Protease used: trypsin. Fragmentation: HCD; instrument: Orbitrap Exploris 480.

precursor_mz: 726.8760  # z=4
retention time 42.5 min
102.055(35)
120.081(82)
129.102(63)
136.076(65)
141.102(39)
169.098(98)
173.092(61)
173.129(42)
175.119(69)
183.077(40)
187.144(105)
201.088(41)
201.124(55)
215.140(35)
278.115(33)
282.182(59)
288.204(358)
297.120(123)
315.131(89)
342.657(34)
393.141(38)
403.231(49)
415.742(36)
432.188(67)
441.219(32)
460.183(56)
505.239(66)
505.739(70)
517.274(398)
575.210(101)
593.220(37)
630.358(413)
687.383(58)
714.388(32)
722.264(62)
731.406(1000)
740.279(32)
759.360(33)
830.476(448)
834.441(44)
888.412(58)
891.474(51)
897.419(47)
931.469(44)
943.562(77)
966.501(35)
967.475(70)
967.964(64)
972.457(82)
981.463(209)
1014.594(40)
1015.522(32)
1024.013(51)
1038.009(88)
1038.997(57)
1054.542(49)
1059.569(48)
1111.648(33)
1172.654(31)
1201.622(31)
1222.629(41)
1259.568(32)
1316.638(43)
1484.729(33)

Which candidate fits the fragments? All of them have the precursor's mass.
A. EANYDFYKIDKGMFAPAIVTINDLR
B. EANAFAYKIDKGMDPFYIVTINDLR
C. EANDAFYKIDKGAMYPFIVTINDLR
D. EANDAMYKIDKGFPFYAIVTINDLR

A (EANYDFYKIDKGMFAPAIVTINDLR). Matched b and y ions: 18 for A, 14 for B, 13 for C and 14 for D.

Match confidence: confident, 99%
Matched peaks:
102.055: a1
120.081: immonium F
136.076: immonium Y
141.102: internal-AP-CO
169.098: internal-AP
173.092: a2
173.129: internal-VT-CO
175.119: y1
183.077: b2-H2O
187.144: internal-TI-CO
201.088: b2
201.124: internal-VT
215.140: internal-TI
278.115: internal-NY
282.182: internal-PAI
288.204: y2
297.120: b3-H2O
315.131: b3
393.141: internal-NYD
403.231: y3
415.742: y7^2
460.183: b4-H2O
517.274: y4
575.210: b5-H2O
593.220: b5
630.358: y5
731.406: y6
830.476: y7
888.412: b15-H2O^2
897.419: b15^2
943.562: y8
972.457: b17-H2O^2
981.463: b17^2
1014.594: y9
1038.009: b18^2
1111.648: y10
1259.568: b10